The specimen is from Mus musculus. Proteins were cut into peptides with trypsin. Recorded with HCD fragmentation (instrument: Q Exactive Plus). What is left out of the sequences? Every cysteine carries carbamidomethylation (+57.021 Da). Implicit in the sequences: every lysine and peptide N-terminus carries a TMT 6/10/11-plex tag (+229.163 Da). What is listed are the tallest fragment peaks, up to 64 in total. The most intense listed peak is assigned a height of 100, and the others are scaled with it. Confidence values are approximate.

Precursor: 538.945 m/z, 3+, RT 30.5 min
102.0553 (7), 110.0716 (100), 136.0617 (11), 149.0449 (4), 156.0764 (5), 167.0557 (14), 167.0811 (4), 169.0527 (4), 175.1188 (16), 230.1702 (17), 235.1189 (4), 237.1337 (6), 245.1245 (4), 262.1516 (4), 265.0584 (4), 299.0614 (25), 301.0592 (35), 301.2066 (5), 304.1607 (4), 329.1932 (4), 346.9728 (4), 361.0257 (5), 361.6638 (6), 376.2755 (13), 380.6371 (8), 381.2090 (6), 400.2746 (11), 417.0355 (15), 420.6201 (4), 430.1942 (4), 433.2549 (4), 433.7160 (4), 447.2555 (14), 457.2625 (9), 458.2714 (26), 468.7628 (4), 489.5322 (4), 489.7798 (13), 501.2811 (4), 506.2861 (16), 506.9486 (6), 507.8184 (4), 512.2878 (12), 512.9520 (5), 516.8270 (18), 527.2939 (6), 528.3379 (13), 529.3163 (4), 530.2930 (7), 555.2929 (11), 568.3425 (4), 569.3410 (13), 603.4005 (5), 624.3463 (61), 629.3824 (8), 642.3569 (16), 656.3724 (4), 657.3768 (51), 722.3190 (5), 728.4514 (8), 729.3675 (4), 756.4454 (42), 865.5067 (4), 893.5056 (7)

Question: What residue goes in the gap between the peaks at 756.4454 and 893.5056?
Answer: With a residue mass of 137.0589, histidine (H) matches the gap of 137.0602.

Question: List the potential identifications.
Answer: AVQEVHPS[Phospho]PVSR
Probability correct: 99%
Alternative assignments: none

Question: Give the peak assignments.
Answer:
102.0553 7 immonium E
110.0716 100 immonium H
136.0617 11 ?
149.0449 4 ?
156.0764 5 ?
167.0557 14 ?
167.0811 4 ?
169.0527 4 ?
175.1188 16 y1
230.1702 17 whole tag
235.1189 4 int HP
237.1337 6 int VH
245.1245 4 y2-NH3
262.1516 4 y2
265.0584 4 int PS[Phospho]
299.0614 25 ?
301.0592 35 ?
301.2066 5 b1
304.1607 4 ?
329.1932 4 ?
346.9728 4 ?
361.0257 5 ?
361.6638 6 y6++
376.2755 13 ?
380.6371 8 ?
381.2090 6 y7-H3PO4++
400.2746 11 b2
417.0355 15 ?
420.6201 4 ?
430.1942 4 y7++
433.2549 4 ?
433.7160 4 ?
447.2555 14 b6++
457.2625 9 ?
458.2714 26 y4
468.7628 4 ?
489.5322 4 ?
489.7798 13 ?
501.2811 4 ?
506.2861 16 precursor-H3PO4+++
506.9486 6 ?
507.8184 4 ?
512.2878 12 ?
512.9520 5 ?
516.8270 18 ?
527.2939 6 y5-H3PO4
528.3379 13 b3
529.3163 4 ?
530.2930 7 b8-H3PO4++
555.2929 11 ?
568.3425 4 ?
569.3410 13 ?
603.4005 5 ?
624.3463 61 y6-H3PO4
629.3824 8 a4
642.3569 16 ?
656.3724 4 ?
657.3768 51 b4
722.3190 5 y6
728.4514 8 a5
729.3675 4 ?
756.4454 42 b5
865.5067 4 a6
893.5056 7 b6

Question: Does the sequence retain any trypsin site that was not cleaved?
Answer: No missed sites.

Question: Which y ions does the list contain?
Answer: y1, y2, y4, y6 and y7.

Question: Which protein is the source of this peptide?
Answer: Krueppel-like factor 12 (Klf12, O35738), residues 266 to 277.

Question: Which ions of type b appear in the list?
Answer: b1, b2, b3, b4, b5 and b6.